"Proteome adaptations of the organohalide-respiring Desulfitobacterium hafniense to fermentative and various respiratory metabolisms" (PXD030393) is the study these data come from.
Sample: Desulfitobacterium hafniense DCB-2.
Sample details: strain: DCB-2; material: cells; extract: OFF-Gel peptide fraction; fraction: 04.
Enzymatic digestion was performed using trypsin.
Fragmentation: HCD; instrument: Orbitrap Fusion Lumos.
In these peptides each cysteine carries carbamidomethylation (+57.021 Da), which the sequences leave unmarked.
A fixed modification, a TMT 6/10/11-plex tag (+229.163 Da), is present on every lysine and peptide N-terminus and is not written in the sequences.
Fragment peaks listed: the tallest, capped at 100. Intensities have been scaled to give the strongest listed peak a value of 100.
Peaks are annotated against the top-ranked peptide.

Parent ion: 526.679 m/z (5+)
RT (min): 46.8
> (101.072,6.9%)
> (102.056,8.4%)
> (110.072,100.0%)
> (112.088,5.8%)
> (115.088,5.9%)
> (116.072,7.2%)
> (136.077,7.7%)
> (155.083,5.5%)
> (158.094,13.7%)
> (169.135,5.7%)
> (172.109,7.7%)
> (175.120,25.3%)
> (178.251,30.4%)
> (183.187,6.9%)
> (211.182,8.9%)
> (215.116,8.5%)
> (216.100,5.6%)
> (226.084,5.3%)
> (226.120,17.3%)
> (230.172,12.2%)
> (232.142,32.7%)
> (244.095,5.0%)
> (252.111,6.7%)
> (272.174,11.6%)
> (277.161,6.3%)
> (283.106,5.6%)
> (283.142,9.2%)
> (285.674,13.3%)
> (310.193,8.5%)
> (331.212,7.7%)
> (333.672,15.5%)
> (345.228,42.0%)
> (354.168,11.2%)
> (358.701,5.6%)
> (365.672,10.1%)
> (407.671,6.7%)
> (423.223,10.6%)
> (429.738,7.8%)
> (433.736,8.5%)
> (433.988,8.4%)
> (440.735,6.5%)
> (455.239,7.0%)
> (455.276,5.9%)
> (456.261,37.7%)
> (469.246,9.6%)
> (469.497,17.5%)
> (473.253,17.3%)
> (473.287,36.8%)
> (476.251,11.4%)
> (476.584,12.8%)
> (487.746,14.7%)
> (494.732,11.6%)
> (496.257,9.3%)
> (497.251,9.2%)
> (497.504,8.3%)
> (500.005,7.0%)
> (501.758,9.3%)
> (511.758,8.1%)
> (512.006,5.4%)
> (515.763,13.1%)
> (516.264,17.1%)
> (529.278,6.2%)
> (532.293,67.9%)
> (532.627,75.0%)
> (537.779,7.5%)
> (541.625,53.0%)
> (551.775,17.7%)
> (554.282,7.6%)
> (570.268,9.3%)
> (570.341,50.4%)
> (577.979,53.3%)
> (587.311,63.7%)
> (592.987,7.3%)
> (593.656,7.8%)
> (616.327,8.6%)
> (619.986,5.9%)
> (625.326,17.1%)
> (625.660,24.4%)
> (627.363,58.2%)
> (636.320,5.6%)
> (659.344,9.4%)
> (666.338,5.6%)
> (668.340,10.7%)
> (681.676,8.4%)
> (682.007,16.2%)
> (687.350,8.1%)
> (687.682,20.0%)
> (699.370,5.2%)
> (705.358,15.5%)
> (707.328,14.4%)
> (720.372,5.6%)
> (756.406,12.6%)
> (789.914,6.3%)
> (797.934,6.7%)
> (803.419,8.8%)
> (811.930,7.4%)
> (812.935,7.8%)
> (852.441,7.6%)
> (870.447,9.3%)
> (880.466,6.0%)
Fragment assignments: y1 175.120; y2 232.142; y3 345.228; y4 473.287; y5 570.341; y5^2+ 285.674; y6 627.363; y7 756.406; y8 870.447; b4^2+ 358.701; b5^2+ 423.223; b6^2+ 487.746; b7^2+ 551.775; b10^3+ 476.251; b12^2+ 811.930; b12^3+ 541.625; b13^2+ 880.466; b13^3+ 587.311; b14^3+ 625.326; b15^3+ 668.340; b16^3+ 687.350; y1-NH3 158.094; y2-NH3 215.116; y4-H2O 455.276; y4-NH3 456.261; y5-NH3^2+ 277.161; y8-H2O 852.441; b4-NH3 699.370; b10-NH3^2+ 705.358; b12-NH3^2+ 803.419; int. GP 155.083; int. NE-CO 216.100; int. NE-H2O 226.084; int. QP 226.120; int. NE 244.095; int. HN 252.111; int. GPQ 283.142; Q immonium 101.072; E immonium 102.056; H immonium 110.072; R-NH3 immonium 112.088; whole tag 230.172; b10^3+ 13C 476.584; b14^3+ 13C 625.660
Call: TNRDEEQPARPVHNEGPQIGR
Estimated confidence: confident
Chemical formula: C106[13C]4H178N37[15N]O37
Monoisotopic mass: 2628.3320 Da
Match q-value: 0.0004
Taxon: Desulfitobacterium hafniense
Observed mass: 2628.359 Da
Residues the ladder does not order: T1-D4, P8-R10, P11-V12